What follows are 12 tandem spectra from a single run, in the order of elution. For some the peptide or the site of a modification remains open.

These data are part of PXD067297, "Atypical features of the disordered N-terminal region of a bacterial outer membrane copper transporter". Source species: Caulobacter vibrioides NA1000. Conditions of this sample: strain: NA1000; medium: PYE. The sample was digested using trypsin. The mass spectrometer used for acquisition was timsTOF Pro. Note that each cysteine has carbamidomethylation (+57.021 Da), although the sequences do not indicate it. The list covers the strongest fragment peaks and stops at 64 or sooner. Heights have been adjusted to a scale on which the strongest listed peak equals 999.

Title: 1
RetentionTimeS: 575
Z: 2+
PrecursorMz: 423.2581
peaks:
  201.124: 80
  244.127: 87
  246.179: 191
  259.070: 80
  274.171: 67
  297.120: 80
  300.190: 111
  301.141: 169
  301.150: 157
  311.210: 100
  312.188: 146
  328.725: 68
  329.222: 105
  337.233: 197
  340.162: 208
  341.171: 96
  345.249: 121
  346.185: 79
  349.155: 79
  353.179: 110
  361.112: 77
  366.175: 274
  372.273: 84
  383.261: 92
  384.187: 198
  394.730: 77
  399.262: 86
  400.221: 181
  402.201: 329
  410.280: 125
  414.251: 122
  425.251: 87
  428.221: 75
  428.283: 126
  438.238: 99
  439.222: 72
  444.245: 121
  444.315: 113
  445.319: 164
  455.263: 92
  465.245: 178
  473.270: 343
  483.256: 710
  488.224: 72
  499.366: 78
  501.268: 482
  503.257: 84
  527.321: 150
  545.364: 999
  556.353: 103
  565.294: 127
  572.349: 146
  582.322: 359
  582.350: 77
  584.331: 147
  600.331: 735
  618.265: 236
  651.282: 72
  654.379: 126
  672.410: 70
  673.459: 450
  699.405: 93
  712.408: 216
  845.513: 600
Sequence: GDKTVVVK
Estimated confidence: 0.99
Calculated mass: 844.5018 Da; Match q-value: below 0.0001; Protein: Small ribosomal subunit protein uS17 (rpsQ, B8H4E3); Order not fixed by the main ion series: G1-D2
Matched peaks: 201.124 = internal-TV; 244.127 = internal-DK; 246.179 = y2; 300.190 = internal-TVV; 301.150 = b3; 328.725 = y6-NH3(2+); 337.233 = y6(2+); 345.249 = y3; 384.187 = b4-H2O; 399.262 = internal-TVVV; 402.201 = b4; 414.251 = precursor-H2O(2+); 428.283 = internal-KTVV; 444.245 = internal-DKTV; 444.315 = y4; 473.270 = a5; 483.256 = b5-H2O; 501.268 = b5; 545.364 = y5; 582.322 = b6-H2O; 600.331 = b6; 673.459 = y6; 699.405 = b7

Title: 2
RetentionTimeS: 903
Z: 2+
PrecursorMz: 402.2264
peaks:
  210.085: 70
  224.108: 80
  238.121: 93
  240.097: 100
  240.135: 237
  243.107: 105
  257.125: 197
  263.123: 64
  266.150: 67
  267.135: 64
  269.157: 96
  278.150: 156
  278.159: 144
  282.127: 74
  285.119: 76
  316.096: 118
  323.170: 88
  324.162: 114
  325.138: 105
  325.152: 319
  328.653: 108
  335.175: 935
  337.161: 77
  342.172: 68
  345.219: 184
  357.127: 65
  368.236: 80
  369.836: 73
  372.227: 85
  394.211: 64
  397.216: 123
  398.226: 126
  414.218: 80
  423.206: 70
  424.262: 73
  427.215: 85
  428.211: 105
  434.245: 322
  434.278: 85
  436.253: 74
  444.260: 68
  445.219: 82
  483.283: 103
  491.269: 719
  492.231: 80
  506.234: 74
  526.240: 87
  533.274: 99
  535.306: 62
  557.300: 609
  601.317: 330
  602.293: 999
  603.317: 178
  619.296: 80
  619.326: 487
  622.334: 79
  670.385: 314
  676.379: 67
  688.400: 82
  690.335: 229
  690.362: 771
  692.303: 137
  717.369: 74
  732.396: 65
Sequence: LAQGVGMK
Estimated confidence: 0.99
Calculated mass: 802.4371 Da; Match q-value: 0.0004; Protein: Penicillin-binding protein 1A (pbpY, A0A0H3C958); Order not fixed by the main ion series: M7-K8
Matched peaks: 257.125 = internal-AQG; 278.150 = y2; 335.175 = y3; 434.245 = y4; 491.269 = y5; 602.293 = y6-NH3; 619.326 = y6; 690.362 = y7

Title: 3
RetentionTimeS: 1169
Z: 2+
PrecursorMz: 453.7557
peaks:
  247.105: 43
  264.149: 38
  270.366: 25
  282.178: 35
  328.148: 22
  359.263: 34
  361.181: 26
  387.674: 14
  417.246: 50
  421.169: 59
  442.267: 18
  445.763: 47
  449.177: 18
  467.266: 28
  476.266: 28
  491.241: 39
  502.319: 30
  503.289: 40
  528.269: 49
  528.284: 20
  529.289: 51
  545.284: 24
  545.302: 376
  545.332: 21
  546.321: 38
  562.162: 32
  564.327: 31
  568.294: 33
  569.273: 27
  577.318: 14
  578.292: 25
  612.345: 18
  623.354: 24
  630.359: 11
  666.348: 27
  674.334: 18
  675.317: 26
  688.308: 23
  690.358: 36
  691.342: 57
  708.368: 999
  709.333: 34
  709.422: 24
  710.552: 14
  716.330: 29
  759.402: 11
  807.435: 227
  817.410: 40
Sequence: VVYQEIR
Estimated confidence: 0.99
Calculated mass: 905.4971 Da; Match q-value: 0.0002; Protein: TonB-dependent receptor (CCNA_03574, A0A0H3CDQ6); Order not fixed by the main ion series: E5-R7
Matched peaks: 264.149 = y4-H2O(2+); 417.246 = y3; 421.169 = internal-YQE; 528.284 = y4-NH3; 545.302 = y4; 690.358 = y5-H2O; 691.342 = y5-NH3; 708.368 = y5; 807.435 = y6

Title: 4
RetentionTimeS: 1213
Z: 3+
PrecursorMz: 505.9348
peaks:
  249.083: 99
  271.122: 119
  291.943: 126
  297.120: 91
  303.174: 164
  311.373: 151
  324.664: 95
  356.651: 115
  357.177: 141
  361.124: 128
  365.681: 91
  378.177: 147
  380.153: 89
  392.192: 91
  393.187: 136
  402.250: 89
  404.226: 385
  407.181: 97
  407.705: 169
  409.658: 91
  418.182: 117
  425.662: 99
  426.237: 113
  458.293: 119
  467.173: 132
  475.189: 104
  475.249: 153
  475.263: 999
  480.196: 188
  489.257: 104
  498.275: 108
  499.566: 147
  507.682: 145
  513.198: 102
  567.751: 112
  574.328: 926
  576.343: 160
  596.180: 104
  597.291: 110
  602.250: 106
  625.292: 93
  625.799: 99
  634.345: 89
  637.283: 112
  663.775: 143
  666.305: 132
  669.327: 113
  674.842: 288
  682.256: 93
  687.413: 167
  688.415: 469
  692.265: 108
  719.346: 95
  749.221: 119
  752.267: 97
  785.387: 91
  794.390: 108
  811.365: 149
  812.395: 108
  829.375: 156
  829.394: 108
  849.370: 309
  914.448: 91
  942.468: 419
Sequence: AQVHETYIVAQTR
Estimated confidence: 0.90
Calculated mass: 1514.7841 Da; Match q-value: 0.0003; Protein: DNA mismatch repair protein MutL (mutL, B8H173); Order not fixed by the main ion series: A1-Y7, Q11-R13
Matched peaks: 404.226 = y3; 475.263 = y4; 574.328 = y5; 687.413 = y6; 811.365 = b7-H2O; 829.375 = b7; 942.468 = b8

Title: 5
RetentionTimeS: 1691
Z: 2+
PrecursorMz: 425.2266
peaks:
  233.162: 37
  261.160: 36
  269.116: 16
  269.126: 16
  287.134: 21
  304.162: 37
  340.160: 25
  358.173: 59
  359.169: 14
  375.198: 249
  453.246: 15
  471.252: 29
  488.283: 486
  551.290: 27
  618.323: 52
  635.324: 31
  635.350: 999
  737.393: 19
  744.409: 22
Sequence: DVFLAER
Estimated confidence: 0.99
Calculated mass: 848.4392 Da; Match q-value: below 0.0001; Protein: TonB-dependent outer membrane receptor (CCNA_01155, A0A0H3C8S1); Order not fixed by the main ion series: D1-V2, E6-R7
Matched peaks: 261.160 = internal-FL; 287.134 = y2-NH3; 304.162 = y2; 358.173 = y3-NH3; 375.198 = y3; 471.252 = y4-NH3; 488.283 = y4; 618.323 = y5-NH3; 635.350 = y5

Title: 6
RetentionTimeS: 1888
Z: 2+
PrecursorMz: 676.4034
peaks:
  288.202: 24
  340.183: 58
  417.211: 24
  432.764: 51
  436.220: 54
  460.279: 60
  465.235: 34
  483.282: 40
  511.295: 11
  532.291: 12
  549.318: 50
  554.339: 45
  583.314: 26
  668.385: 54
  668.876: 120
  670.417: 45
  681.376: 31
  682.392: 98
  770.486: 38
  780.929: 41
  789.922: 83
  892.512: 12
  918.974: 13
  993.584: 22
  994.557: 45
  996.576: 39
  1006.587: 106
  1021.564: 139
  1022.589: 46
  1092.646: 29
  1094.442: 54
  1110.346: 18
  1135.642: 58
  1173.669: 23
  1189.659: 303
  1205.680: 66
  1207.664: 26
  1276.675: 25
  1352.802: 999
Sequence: RVPETVPLEIAK
Estimated confidence: 0.90
Calculated mass: 1350.7871 Da; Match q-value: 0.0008; Protein: NAD(P)H dehydrogenase (quinone) (CCNA_00833, B8H1H5); Order not fixed by the main ion series: R1-T5, P7-L8, I10-A11
Matched peaks: 460.279 = y4; 511.295 = b9(2+); 583.314 = b5; 670.417 = y6; 682.392 = b6; 892.512 = b8; 1021.564 = b9; 1205.680 = b11

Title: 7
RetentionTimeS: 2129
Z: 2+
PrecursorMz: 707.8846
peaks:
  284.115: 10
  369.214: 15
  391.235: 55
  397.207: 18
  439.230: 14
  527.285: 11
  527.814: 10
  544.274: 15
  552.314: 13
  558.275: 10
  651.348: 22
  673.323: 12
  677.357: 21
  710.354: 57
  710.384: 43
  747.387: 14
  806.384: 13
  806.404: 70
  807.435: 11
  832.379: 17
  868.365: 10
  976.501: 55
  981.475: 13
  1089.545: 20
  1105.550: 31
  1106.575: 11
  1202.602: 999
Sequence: LVPEGIEGQTPFK
Estimated confidence: 0.99
Calculated mass: 1413.7504 Da; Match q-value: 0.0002; Protein: Inosine-5'-monophosphate dehydrogenase (guaB, A0A0H3C768); Order not fixed by the main ion series: G5-I6, G8-T10, P11-K13
Matched peaks: 391.235 = y3; 397.207 = internal-PEGI; 544.274 = y10-H2O(2+); 651.348 = y12(2+); 677.357 = y6; 806.404 = y7; 976.501 = y9; 1105.550 = y10; 1202.602 = y11

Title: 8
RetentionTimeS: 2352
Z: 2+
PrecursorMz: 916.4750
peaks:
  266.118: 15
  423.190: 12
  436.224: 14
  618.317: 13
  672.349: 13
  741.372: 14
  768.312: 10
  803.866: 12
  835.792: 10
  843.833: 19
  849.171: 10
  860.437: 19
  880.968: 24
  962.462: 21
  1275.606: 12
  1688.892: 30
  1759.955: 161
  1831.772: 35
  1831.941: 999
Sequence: IKSDIDSLDNITNDLR
Estimated confidence: 0.60
Matched peaks: 618.317 = y5; 672.349 = b6; 741.372 = b7-H2O; 1275.606 = y11; 1831.941 = precursor

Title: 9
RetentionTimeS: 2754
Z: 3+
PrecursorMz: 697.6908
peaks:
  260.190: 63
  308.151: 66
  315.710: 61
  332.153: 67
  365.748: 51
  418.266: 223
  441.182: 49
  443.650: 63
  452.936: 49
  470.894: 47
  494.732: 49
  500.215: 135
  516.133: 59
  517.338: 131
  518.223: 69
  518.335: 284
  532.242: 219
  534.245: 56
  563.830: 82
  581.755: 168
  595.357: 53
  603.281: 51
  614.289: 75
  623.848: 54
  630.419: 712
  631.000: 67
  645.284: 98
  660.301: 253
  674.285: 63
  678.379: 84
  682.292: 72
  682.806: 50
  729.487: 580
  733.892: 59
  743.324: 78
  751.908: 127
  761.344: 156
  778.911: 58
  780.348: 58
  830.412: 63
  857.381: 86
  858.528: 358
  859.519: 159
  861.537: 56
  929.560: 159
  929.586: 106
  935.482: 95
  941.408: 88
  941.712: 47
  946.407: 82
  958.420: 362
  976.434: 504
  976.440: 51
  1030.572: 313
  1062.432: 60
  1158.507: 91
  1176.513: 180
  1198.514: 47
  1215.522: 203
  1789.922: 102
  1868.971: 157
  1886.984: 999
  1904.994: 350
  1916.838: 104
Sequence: DAPSFAEQTNTAEVLVTGIK
Estimated confidence: 0.90
Calculated mass: 2090.0532 Da; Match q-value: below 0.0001; Protein: ATP synthase subunit beta (atpD, Q9A2V9); Order not fixed by the main ion series: D1-A2, P3-F5, E7-T11, T17-K20
Matched peaks: 315.710 = y6(2+); 418.266 = y4; 500.215 = b5-H2O; 517.338 = y5; 518.223 = b5; 532.242 = internal-PSFAE; 563.830 = y11-H2O(2+); 630.419 = y6; 660.301 = internal-PSFAEQ; 678.379 = y13-H2O(2+); 729.487 = y7; 751.908 = y14(2+); 778.911 = y15-NH3(2+); 858.528 = y8; 929.560 = y9; 1215.522 = b12-H2O; 1789.922 = y17-H2O; 1886.984 = y18-H2O; 1904.994 = y18

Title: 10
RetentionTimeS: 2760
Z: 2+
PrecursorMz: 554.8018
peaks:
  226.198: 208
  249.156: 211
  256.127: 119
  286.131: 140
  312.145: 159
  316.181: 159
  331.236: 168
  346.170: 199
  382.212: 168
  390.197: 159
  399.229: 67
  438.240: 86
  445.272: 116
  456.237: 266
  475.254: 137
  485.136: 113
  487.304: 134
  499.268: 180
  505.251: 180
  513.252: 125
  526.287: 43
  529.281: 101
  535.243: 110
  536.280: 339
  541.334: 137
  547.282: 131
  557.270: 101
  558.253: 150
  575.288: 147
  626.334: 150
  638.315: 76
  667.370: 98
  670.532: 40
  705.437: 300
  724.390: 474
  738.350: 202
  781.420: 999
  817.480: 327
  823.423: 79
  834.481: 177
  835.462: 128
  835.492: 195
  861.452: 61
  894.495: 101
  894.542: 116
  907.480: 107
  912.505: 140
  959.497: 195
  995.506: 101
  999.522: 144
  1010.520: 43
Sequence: LVDGHLSLGTP
Estimated confidence: 0.90
Calculated mass: 1107.5924 Da; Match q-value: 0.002; Protein: Uncharacterized protein (B7Z12_05430, A0A258DC04); Order not fixed by the main ion series: V2-D3, H5-L8, G9-P11
Matched peaks: 256.127 = y3-H2O; 382.212 = y8-H2O(2+); 456.237 = y5-H2O; 724.390 = y7; 781.420 = y8; 835.462 = b8; 995.506 = y10

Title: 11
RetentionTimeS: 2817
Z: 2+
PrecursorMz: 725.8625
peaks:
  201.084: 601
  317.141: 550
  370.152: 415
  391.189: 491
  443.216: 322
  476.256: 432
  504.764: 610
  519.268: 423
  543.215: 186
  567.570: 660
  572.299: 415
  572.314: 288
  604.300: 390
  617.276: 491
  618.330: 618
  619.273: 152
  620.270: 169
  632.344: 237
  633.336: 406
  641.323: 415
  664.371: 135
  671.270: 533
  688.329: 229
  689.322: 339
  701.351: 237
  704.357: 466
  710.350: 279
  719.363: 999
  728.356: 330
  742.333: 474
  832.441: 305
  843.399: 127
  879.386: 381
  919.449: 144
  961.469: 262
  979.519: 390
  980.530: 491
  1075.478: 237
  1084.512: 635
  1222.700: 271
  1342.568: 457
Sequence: DQLDFLSQIESR
Estimated confidence: 0.90
Calculated mass: 1449.7100 Da; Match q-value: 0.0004; Protein: Membrane-bound lytic murein transglycosylase B (CCNA_03431, A0A0H3CBK3); Order not fixed by the main ion series: D1-D4, Q8-I9, E10-R12
Matched peaks: 391.189 = y3; 619.273 = b5; 632.344 = y5; 701.351 = y6-H2O; 719.363 = y6; 832.441 = y7; 979.519 = y8

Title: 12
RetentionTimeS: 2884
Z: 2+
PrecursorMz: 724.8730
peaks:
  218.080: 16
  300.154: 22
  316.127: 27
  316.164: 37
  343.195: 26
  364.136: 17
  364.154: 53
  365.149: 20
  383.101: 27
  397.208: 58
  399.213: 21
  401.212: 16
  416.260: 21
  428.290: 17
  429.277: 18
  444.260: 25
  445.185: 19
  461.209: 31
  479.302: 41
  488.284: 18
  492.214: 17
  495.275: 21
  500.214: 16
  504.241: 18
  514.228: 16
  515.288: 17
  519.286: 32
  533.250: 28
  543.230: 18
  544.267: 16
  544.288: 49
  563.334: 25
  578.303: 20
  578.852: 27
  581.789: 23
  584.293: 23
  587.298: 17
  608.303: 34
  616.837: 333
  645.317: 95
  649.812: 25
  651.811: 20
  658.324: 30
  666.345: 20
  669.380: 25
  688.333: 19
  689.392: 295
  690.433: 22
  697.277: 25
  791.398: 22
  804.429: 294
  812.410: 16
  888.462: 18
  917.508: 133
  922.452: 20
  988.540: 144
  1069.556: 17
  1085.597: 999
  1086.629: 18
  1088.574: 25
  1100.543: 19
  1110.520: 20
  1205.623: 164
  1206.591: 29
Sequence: SEFPALDPNFLAK
Estimated confidence: 0.99
Calculated mass: 1447.7347 Da; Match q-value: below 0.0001; Protein: NADPH-dependent FMN reductase ArsH (CCNA_01574, A0A0H3C6Z4); Order not fixed by the main ion series: S1-E2, P8-K13
Matched peaks: 300.154 = internal-ALD; 316.164 = internal-FPA; 364.154 = b3; 397.208 = internal-PALD; 461.209 = b4; 514.228 = b5-H2O; 608.303 = internal-PALDPN; 616.837 = y11(2+); 645.317 = b6; 689.392 = y6; 804.429 = y7; 917.508 = y8; 988.540 = y9; 1085.597 = y10